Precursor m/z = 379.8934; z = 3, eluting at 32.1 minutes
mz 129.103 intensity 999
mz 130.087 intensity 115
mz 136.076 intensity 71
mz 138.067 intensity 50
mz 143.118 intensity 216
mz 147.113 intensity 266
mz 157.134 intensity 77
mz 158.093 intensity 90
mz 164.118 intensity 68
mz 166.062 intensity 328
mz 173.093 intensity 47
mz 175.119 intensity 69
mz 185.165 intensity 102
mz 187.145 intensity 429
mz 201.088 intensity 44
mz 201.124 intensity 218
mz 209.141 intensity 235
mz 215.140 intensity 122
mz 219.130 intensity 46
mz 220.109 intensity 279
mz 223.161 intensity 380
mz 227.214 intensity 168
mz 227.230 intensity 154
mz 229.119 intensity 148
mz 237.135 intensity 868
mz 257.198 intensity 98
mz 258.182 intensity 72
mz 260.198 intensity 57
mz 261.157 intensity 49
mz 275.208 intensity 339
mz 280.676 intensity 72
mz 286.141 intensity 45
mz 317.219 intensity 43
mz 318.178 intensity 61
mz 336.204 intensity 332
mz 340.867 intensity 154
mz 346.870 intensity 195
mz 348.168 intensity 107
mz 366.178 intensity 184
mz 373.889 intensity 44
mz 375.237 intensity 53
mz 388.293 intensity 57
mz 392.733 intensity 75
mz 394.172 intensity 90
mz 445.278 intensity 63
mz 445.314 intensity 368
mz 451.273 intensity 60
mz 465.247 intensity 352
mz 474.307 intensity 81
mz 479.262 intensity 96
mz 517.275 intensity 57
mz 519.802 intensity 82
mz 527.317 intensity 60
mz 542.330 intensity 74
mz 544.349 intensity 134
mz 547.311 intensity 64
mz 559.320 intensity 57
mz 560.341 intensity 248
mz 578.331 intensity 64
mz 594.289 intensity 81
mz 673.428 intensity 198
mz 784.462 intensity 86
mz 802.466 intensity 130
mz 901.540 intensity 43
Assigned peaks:
y1 +K	147.113
y2 +K	275.208
y3 +I	388.293
y4 +G	445.314
y4^2	223.161
y5 +D	560.341
y5^2	280.676
y6 +L	673.428
y7 +E	802.466
y8 +V	901.540
y8^2	451.273
y9^2 +H	519.802
y9^3	346.870
b2 +VH	237.135
b3 +V	336.204
b4 +E	465.247
b5 +L	578.331
y1-H2O	129.103
y1-NH3	130.087
y2-H2O	257.198
y2-NH3	258.182
y5-H2O	542.330
y7-H2O	784.462
y7-H2O^2	392.733
a2	209.141
p-H2O^3	373.889
int VE-CO	201.124
int VE	229.119
int LDG	286.141
int HVE-H2O	348.168
int HVE	366.178
int HVEL	479.262
Possible peptides: {"VHVELDGIKK": "99%"}
Chemical formula: C51H88N14O15 | Calculated mass: 1136.6554 Da | Cleavages seen: 9 of 9 | Species: Danio rerio | Order taken from the database: none

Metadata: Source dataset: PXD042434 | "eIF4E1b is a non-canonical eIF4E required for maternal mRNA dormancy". The sample originates from Danio rerio. Cleavage enzyme: trypsin. The spectra were recorded with HCD fragmentation.